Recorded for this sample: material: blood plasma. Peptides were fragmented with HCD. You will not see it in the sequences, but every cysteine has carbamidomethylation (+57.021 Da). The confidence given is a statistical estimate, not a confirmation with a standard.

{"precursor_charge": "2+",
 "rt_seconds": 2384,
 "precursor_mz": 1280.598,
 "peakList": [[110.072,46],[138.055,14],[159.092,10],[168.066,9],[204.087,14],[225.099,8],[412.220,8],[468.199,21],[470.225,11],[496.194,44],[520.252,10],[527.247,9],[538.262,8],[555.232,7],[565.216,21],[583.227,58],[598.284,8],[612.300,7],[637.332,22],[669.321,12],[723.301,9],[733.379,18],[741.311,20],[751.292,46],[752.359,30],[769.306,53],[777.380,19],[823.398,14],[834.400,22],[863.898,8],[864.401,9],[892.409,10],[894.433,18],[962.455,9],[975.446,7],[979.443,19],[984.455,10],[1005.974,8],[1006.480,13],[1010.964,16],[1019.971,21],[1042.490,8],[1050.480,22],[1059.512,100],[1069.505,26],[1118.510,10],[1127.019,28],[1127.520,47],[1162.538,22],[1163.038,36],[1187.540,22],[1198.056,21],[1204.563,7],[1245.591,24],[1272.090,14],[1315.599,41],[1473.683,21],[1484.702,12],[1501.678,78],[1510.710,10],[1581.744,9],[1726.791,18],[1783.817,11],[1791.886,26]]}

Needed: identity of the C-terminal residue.
Residue: phenylalanine (F).

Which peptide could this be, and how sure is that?
DGWHSWPIAHQWPQGPSAVDAAF
Posterior probability: 99%

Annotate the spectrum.
y11 1059.512, b12 1501.678, b5 583.227, b6 769.306, b20^2+ isotope 1127.520, immonium H 110.072, b6-H2O 751.292, b4 496.194, b11 1315.599, b21^2+ isotope 1163.038, b20^2+ 1127.019, y17 1791.886, b19^2+ 1069.505, y12 1245.591, y9 834.400, b9 1050.480, b10 1187.540, b21^2+ 1162.538, b5-H2O 565.216, b22^2+ 1198.056, b18^2+ 1019.971, a4 468.199, a12 1473.683, a6 741.311, y8 777.380, b8 979.443, int PIAHQW 733.379, b14 1726.791, b18-H2O^2+ 1010.964, precursor-NH3^2+ 1272.090, b15 1783.817, int PSAVD 470.225, y14 1510.710, b20-NH3^2+ 1118.510, b15^2+ 892.409, immonium W 159.092, b17^2+ 984.455, y10 962.455, b14^2+ isotope 864.401, y15 1581.744, int PQGPSA 538.262, int HS 225.099, y11-NH3 1042.490, b14^2+ 863.898, b17-H2O^2+ 975.446, a5 555.232

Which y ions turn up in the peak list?
y8, y9, y10, y11, y12, y14, y15 and y17.

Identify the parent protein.
Hemopexin (HPX, P02790), residues 290 to 312.

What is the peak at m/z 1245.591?
m/z 1245.591 is assigned as y12, that is, the last 12 residues (WPQGPSAVDAAF), charge 1+.